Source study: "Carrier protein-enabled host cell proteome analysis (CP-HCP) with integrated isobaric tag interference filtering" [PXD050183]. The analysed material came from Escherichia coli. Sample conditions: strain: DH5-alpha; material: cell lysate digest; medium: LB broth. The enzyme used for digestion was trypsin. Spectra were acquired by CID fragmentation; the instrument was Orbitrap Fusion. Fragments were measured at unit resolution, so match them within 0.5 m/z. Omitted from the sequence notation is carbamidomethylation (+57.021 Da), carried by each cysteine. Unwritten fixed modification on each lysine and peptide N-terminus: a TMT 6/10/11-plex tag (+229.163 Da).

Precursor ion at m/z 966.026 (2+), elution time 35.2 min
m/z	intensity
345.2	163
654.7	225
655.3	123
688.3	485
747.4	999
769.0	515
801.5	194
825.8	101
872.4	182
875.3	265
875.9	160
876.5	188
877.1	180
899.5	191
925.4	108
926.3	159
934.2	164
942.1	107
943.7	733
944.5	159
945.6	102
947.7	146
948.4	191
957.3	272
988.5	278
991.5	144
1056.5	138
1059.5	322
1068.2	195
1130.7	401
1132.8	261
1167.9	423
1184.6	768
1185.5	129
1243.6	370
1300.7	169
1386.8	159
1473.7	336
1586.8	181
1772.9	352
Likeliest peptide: DISSDQIAAIGITNQR
Assignment confidence: very strong
Monoisotopic mass: 1930.0323 Da
Matched intensity: 62%
Backbone bonds with an ion: 10 of 15
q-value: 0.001
Organism: Escherichia coli
Measured neutral mass: 1930.037 Da
Explained peaks: 345.2 b1 | 688.3 y6 | 747.4 b5 | 801.5 y7 | 872.4 y8 | 875.3 b6 | 943.7 y9 | 944.5 y9+i | 957.3 parent-18(2+) | 988.5 b7 | 1056.5 y10 | 1059.5 b8 | 1130.7 b9 | 1184.6 y11 | 1185.5 y11+i | 1243.6 b10 | 1300.7 b11 | 1386.8 y13 | 1473.7 y14 | 1586.8 y15